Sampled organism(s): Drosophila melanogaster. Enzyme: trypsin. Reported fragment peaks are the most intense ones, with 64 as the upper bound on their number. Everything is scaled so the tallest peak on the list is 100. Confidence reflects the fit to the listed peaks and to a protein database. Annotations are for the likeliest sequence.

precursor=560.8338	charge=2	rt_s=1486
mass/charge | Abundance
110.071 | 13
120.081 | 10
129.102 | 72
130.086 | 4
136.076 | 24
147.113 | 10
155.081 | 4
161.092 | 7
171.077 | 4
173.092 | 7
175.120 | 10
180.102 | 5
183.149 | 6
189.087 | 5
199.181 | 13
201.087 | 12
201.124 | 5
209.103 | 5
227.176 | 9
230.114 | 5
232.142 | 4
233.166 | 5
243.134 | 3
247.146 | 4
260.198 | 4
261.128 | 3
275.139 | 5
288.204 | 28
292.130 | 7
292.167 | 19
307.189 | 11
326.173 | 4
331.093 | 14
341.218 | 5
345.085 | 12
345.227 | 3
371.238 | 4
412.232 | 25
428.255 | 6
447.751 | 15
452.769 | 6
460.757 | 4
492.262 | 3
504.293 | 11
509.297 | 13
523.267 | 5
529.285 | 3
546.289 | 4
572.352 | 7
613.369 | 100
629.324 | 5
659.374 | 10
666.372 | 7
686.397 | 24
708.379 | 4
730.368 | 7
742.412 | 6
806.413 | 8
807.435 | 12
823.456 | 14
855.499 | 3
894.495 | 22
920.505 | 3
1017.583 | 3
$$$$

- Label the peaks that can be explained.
    175.120 y1 +R
  232.142 y2 +G
  345.227 y3 +I
  572.352 y5 +NL
  686.397 y6 +N
  823.456 y7 +H
  412.232 y7++
  894.495 y8 +A
  447.751 y8++
  504.293 y9++ +L
  227.176 b2 +IL
  199.181 a2
  341.218 internal NLI
  110.071 imm. H

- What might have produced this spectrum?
  ILAHNNLIGR, 99%